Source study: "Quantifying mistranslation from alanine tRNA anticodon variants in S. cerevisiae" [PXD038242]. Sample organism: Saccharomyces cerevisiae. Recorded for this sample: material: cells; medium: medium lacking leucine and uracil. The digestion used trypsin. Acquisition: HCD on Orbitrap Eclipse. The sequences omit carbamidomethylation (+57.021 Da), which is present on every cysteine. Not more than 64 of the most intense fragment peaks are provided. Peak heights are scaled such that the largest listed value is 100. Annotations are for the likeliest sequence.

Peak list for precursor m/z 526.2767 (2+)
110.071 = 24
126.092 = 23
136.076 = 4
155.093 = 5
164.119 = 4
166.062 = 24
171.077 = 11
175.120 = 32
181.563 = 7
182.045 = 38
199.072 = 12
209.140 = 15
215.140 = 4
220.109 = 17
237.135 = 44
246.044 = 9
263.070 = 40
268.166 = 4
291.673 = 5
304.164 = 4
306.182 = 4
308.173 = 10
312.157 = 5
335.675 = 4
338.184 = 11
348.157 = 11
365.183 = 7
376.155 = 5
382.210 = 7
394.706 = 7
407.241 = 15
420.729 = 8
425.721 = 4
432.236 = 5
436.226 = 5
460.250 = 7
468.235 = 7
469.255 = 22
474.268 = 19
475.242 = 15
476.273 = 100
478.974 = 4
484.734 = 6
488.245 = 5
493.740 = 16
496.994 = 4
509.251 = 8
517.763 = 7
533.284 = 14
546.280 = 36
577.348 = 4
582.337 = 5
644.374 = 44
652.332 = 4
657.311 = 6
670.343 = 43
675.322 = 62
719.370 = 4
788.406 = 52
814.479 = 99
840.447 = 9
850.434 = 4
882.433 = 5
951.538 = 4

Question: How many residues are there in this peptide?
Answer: The peptide has 8 residues.

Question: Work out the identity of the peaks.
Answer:
y1 +R 175.120
y3 +AW 432.236
y4 +T 533.284
y5 +H 670.343
y5²⁺ 335.675
y6 +K[Acetyl] 840.447
y6²⁺ 420.729
y7²⁺ +P 469.255
b3 +NPK[Acetyl] 382.210
y5-H2O 652.332
y7-H2O²⁺ 460.250
b3-NH3 365.183
parent-NH3²⁺ 517.763
H immonium 110.071
K(ac)-NH3 immonium 126.092

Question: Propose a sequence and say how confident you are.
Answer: NPK[Acetyl]HTAWR
Estimated probability: 99%
Other candidates: none
Probable co-eluting peptide: DM[Oxidation]IEAHYR (2+, m/z 525.74): b2 263.070, y2 338.184, b3 376.155, y3 475.242, y4 546.280, y5 675.322, y6 788.406